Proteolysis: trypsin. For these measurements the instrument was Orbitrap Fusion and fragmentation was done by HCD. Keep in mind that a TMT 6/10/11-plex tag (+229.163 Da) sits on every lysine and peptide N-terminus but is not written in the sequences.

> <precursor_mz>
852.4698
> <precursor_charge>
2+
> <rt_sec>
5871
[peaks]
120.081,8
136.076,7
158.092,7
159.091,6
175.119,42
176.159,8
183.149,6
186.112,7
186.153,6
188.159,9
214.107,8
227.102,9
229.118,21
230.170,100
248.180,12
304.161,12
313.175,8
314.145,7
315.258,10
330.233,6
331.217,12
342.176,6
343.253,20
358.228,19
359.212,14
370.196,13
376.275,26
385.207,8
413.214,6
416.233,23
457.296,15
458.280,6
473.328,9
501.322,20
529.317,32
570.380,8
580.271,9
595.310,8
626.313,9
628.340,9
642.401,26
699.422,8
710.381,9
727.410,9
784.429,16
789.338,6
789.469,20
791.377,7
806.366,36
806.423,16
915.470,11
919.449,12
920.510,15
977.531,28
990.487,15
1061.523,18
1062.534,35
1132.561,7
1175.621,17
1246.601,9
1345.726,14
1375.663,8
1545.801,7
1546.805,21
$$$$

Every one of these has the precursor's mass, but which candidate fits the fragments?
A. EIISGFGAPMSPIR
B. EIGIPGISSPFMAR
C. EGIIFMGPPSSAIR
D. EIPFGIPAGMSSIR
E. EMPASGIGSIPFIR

C = EGIIFMGPPSSAIR.

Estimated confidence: almost certain
Assigned peaks:
| m/z | ion |
|---|---|
| 120.081 | F immonium |
| 158.092 | y1-NH3 |
| 175.119 | y1 |
| 230.170 | tag ion |
| 331.217 | a1 |
| 359.212 | b1 |
| 416.233 | b2 |
| 501.322 | a3 |
| 529.317 | b3 |
| 642.401 | b4 |
| 710.381 | y7-NH3 |
| 727.410 | y7 |
| 784.429 | y8 |
| 789.469 | b5 |
| 915.470 | y9 |
| 920.510 | b6 |
| 977.531 | b7 |
| 1062.534 | y10 |
| 1175.621 | y11 |